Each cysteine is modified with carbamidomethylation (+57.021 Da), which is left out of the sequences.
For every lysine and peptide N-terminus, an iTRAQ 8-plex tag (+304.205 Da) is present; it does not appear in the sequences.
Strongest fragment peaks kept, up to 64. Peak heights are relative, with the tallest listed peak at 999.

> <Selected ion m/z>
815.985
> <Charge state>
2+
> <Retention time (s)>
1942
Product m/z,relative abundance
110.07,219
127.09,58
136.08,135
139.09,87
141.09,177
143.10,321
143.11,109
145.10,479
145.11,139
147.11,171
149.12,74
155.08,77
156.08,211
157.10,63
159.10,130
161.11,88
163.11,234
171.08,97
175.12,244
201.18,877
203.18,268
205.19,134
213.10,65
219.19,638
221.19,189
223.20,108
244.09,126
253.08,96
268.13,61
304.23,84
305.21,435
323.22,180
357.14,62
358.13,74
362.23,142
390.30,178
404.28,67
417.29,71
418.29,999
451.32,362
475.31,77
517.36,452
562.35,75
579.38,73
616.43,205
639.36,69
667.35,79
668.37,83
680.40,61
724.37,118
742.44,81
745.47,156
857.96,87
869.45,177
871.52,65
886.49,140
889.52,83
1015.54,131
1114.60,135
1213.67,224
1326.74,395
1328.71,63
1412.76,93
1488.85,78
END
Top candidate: IVVEGSYQK, 99%
Mods: only the fixed ones
Formula: C60[13C]14H123N17[15N]2O21
Calculated monoisotopic mass: 1629.9551 Da
Matched intensity: 34%
Bonds covered: 7 of 8
Observed mass: 1629.955 Da
Residues whose order the peaks leave open: G5-S6
Peak annotations:
- 451.32: y1
- 579.38: y2
- 742.44: y3
- 886.49: y5
- 1015.54: y6
- 1114.60: y7
- 1213.67: y8
- 418.29: b1
- 517.36: b2
- 616.43: b3
- 745.47: b4
- 889.52: b6
- 562.35: y2-NH3
- 871.52: b6-H2O
- 390.30: a1
- 136.08: immonium Y
- 305.21: tag ion

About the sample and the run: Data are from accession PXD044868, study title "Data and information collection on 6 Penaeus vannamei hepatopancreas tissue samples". The biological material was derived from Penaeus vannamei. Protease used: trypsin. MS instrument: Q Exactive HF.